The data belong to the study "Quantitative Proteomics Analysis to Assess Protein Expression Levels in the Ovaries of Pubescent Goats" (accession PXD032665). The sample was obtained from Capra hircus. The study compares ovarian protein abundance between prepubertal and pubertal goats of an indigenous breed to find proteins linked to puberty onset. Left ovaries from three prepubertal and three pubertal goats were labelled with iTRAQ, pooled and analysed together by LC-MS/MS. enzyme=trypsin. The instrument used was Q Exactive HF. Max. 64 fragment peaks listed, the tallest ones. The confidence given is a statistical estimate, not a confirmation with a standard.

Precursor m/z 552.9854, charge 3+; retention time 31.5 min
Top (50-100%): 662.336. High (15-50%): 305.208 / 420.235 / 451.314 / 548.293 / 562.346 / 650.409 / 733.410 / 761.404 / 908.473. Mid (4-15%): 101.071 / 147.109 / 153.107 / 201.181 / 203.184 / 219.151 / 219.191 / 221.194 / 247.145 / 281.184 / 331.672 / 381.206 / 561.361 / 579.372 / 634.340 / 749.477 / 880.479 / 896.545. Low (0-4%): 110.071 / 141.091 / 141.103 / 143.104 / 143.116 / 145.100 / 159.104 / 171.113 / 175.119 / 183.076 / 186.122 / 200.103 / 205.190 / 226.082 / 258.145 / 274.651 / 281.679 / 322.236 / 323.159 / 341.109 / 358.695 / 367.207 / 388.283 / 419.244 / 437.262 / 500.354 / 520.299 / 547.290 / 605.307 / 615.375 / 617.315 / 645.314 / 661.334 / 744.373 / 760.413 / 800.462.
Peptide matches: {"(itraq8)-DQNVFVAQK(itraq8)": "99%"}
Formula: C60[13C]14H121N19[15N]2O21
Monoisotopic mass: 1655.9456 Da
Bonds covered: 8 of 8
Neutral mass: 1655.934 Da
Peak assignments:
- 101.071: immonium Q
- 143.116: int VA-CO
- 171.113: int VA
- 200.103: int AQ
- 247.145: int VF
- 281.679: y2-NH3^2
- 305.208: whole tag
- 420.235: b1
- 451.314: y1
- 520.299: a2
- 548.293: b2
- 561.361: y2-H2O
- 562.346: y2-NH3
- 579.372: y2
- 634.340: a3
- 645.314: b3-NH3
- 650.409: y3
- 662.336: b3
- 733.410: a4
- 744.373: b4-NH3
- 749.477: y4
- 761.404: b4
- 880.479: a5
- 896.545: y5
- 908.473: b5